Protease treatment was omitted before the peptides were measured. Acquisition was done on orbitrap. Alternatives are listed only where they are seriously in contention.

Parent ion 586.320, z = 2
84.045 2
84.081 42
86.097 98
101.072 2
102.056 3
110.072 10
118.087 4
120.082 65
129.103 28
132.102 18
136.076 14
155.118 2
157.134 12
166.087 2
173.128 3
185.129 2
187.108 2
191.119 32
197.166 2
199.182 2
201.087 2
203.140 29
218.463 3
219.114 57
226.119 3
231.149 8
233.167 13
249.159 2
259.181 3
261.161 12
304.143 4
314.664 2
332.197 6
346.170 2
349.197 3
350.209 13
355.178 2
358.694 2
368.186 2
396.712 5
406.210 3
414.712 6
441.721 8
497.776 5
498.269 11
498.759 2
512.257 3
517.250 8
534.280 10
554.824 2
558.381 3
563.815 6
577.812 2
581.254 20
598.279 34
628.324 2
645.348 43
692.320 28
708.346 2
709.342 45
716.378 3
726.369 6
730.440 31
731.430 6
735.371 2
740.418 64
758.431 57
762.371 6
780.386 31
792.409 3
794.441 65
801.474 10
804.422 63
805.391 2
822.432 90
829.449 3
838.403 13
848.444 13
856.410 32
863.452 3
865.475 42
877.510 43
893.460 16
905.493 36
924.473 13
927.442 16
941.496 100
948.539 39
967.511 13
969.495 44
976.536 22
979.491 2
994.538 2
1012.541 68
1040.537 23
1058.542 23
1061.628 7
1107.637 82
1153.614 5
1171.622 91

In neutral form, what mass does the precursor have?
1170.625 Da, the result of (m/z minus 1.00728) times 2.

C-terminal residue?
L/I, that is, leucine or isoleucine.

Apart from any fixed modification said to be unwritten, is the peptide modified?
Reportable modification: yes; oxidation on M2.

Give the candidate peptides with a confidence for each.
RM[+15.9949]YNKIFAI - almost certain

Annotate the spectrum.
84.081  imm(K-NH3)
86.097  imm(L/I)
120.082  imm(F)
132.102  y(1)
136.076  imm(Y)
185.129  y(2)-H2O
203.140  y(2)
304.143  b(2)
332.197  y(3)-H2O
346.170  b(5)-H2O^2
350.209  y(3)
355.178  b(5)^2
406.210  int. YNK
512.257  b(8)-NH3^2
517.250  b(4)-CH4SO
577.812  prec-NH3^2
581.254  b(4)
645.348  b(5)-CH4SO
692.320  b(5)-NH3
709.342  b(5)
758.431  b(6)-CH4SO
794.441  a(6)
804.422  b(6)-H2O
822.432  b(6)
969.495  b(7)
976.536  b(8)-CH4SO
1012.541  a(8)
1040.537  b(8)

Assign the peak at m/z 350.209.
The peak at m/z 350.209 comes from y(3), that is, the last 3 residues (FAI), charge 1+.